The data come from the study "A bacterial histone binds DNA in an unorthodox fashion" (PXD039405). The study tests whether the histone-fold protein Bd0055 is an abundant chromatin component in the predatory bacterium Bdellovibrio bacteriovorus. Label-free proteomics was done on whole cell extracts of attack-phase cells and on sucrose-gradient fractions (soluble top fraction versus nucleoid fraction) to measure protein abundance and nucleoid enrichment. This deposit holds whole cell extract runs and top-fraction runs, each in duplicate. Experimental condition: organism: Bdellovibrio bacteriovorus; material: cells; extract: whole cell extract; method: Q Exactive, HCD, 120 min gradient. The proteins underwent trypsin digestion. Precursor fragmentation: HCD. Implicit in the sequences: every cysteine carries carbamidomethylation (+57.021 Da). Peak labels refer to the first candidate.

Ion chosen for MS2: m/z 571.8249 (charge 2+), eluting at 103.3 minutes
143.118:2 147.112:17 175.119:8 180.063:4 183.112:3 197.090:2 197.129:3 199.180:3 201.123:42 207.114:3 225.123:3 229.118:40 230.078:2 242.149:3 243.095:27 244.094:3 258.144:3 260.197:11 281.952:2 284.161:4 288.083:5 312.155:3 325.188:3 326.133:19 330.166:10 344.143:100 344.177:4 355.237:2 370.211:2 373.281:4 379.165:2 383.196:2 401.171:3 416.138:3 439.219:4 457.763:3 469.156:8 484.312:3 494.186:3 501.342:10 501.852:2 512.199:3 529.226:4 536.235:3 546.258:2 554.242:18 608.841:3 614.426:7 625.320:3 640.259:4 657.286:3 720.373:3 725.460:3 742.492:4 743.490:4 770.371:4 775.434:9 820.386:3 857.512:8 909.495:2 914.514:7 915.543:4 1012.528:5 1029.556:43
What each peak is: y1 = 147.112, y2 = 260.197, y3 = 373.281, y4 = 501.342, y5 = 614.426, y6 = 742.492, y7 = 857.512, y8 = 914.514, y8++ = 457.763, y9 = 1029.556, b2 = 229.118, b4 = 401.171, b5 = 529.226, b7 = 770.371, y4-NH3 = 484.312, y6-NH3 = 725.460, y9-NH3 = 1012.528, b5-NH3 = 512.199, a2 = 201.123, a3 = 258.144, internal QL = 242.149, internal DQ = 244.094, internal N[Deamidated]GD = 288.083, internal LQI = 355.237, internal QLQ = 370.211
Proposed peptides:
1. LN[Deamidated]GDQLQILK: 99%
Molecular formula: C50H87N13O17 | Theoretical neutral mass: 1141.6343 Da | Bond coverage: 9 of 9 | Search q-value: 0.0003 | Species: Bdellovibrio bacteriovorus | Neutral mass: 1141.635 Da